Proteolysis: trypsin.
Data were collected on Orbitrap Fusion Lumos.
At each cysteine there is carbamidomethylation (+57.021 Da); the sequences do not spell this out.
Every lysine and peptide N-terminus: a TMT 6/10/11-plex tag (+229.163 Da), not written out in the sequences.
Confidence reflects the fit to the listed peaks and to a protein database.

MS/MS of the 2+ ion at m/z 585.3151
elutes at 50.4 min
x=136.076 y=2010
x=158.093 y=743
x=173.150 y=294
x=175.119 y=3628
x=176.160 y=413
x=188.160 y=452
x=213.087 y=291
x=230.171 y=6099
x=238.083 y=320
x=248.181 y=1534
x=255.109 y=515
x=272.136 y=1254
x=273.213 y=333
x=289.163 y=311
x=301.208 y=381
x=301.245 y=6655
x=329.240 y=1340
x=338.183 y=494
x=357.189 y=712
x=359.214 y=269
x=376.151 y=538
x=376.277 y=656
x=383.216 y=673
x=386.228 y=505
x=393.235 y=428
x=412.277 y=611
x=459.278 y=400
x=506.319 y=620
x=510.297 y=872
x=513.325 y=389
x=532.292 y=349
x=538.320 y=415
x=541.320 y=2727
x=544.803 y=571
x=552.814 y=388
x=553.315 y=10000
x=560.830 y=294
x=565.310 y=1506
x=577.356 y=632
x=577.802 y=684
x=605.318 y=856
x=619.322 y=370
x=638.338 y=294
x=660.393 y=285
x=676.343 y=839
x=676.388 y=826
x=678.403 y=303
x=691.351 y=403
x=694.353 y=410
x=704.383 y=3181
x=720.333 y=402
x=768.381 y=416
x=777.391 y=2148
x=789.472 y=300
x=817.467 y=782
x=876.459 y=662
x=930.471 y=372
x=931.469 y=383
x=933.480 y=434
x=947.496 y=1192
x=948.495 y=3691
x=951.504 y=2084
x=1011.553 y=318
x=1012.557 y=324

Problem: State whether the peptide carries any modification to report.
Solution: Yes. To be listed: oxidation on M2.

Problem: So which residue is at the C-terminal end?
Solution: The residue is arginine (R).

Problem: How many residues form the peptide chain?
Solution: 7 amino acid residues.

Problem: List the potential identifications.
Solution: VM[Oxidation]EYINR (high, 99%)

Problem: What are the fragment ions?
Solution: 553.315 [precursor-CH4SO++] | 301.245 [a1] | 230.171 [tag ion] | 175.119 [y1] | 704.383 [b4-CH4SO] | 541.320 [b3-CH4SO] | 777.391 [y6-CH4SO] | 136.076 [imm. Y] | 565.310 [y4] | 329.240 [b1] | 272.136 [y2-NH3] | 605.318 [b3] | 676.343 [y5-H2O] | 817.467 [b5-CH4SO] | 158.093 [y1-NH3] | 412.277 [b2-CH4SO] | 768.381 [b4] | 694.353 [y5] | 289.163 [y2]

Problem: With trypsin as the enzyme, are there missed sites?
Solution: Missed sites: 0.

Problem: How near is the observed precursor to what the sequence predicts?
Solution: Calculated m/z: 585.3129; error: +3.7 ppm.

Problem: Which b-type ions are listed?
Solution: b1, b3 and b4.